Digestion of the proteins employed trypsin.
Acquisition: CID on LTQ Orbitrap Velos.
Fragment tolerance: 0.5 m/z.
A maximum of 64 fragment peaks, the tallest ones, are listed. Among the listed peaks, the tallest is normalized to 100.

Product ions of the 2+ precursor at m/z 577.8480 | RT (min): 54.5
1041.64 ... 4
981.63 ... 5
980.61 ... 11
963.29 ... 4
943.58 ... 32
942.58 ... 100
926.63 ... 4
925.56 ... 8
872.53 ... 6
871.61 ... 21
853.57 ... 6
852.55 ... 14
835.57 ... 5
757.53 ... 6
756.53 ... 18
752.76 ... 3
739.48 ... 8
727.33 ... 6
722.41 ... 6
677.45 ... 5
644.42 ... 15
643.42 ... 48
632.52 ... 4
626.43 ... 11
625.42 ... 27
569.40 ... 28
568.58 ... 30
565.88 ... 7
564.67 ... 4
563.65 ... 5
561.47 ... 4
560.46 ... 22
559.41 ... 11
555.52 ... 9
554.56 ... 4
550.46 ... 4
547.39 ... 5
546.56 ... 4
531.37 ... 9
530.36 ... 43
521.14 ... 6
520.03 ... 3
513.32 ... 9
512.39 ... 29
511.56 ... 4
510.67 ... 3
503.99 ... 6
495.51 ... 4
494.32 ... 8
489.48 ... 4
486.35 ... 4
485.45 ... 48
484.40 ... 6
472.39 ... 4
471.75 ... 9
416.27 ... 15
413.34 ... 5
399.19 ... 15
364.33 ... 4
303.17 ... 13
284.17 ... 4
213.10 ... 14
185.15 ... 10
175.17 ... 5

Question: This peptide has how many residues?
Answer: Number of residues: 10.

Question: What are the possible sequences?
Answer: IVADLLNLQR
Probability correct: 0.99

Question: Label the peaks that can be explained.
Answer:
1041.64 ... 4 [y9]
981.63 ... 5 [b9 isotope]
980.61 ... 11 [b9]
963.29 ... 4 [?]
943.58 ... 32 [y8 isotope]
942.58 ... 100 [y8]
926.63 ... 4 [y8-NH3 isotope]
925.56 ... 8 [y8-NH3]
872.53 ... 6 [y7 isotope]
871.61 ... 21 [y7]
853.57 ... 6 [?]
852.55 ... 14 [b8]
835.57 ... 5 [b8-NH3]
757.53 ... 6 [y6 isotope]
756.53 ... 18 [y6]
752.76 ... 3 [?]
739.48 ... 8 [b7]
727.33 ... 6 [?]
722.41 ... 6 [b7-NH3]
677.45 ... 5 [?]
644.42 ... 15 [y5 isotope]
643.42 ... 48 [y5]
632.52 ... 4 [?]
626.43 ... 11 [?]
625.42 ... 27 [b6]
569.40 ... 28 [?]
568.58 ... 30 [p-H2O(2+)]
565.88 ... 7 [?]
564.67 ... 4 [?]
563.65 ... 5 [?]
561.47 ... 4 [?]
560.46 ... 22 [?]
559.41 ... 11 [?]
555.52 ... 9 [?]
554.56 ... 4 [?]
550.46 ... 4 [?]
547.39 ... 5 [?]
546.56 ... 4 [?]
531.37 ... 9 [y4 isotope]
530.36 ... 43 [y4]
521.14 ... 6 [?]
520.03 ... 3 [?]
513.32 ... 9 [?]
512.39 ... 29 [b5 or y4-H2O]
511.56 ... 4 [?]
510.67 ... 3 [?]
503.99 ... 6 [?]
495.51 ... 4 [?]
494.32 ... 8 [b5-H2O]
489.48 ... 4 [?]
486.35 ... 4 [?]
485.45 ... 48 [?]
484.40 ... 6 [?]
472.39 ... 4 [?]
471.75 ... 9 [y8(2+)]
416.27 ... 15 [y3]
413.34 ... 5 [?]
399.19 ... 15 [b4]
364.33 ... 4 [?]
303.17 ... 13 [y2]
284.17 ... 4 [b3]
213.10 ... 14 [b2]
185.15 ... 10 [a2]
175.17 ... 5 [y1]